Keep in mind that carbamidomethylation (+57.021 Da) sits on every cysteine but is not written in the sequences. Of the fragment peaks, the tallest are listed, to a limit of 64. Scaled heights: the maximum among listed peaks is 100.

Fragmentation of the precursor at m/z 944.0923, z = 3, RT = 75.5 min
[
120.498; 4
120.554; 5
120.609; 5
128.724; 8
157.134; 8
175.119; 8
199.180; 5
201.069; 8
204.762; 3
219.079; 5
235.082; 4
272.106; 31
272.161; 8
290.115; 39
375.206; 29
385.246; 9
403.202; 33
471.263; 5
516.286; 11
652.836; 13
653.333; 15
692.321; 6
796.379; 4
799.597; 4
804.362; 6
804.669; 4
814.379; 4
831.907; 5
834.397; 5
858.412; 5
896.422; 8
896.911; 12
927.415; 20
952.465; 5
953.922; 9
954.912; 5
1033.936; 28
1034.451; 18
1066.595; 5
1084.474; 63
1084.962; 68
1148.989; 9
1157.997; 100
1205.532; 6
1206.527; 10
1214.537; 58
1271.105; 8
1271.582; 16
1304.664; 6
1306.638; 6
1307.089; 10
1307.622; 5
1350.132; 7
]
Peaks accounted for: y1 = 175.119, b2-18 = 201.069, b2 = 219.079, b3-18 = 272.106, int SAI = 272.161, b3 = 290.115, a4 = 375.206, int SAII = 385.246, b4 = 403.202, b5 = 516.286, y11(2+) = 652.836, y11(2+) iso1 = 653.333, y15(2+) = 896.422, y16(2+) = 953.922, y17(2+) = 1033.936, y18(2+) = 1084.474, y19-18(2+) = 1148.989, y19(2+) = 1157.997, y20-18(2+) = 1205.532, b21(2+) = 1206.527, y20(2+) = 1214.537, y21(2+) = 1271.105, y11 = 1304.664, y23(2+) = 1350.132
Peptide: MSAIIFTCDENEDIGRPEVFSEDR - 99%
Modifications: only the fixed ones
Chemical formula: C119H184N32O44S2
Calculated mass: 2829.2586 Da
Error: -1.2 ppm
Matched intensity: 67%
Cleavages seen: 12 of 23
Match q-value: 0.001
Source protein: Cation-independent mannose-6-phosphate receptor (Igf2r, G3V824)
Position in protein: 1941-1964
Stretches of unproven order: E10-D13, I14-S21, E22-D23

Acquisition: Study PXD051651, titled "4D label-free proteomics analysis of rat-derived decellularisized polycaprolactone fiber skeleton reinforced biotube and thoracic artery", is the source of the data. The sample was sourced from Rattus norvegicus. Experimental condition: material: decellularized polycaprolactone fiber reinforced biotube. The peptides result from digestion with trypsin. Fragment spectra were generated by HCD and measured on Orbitrap Fusion.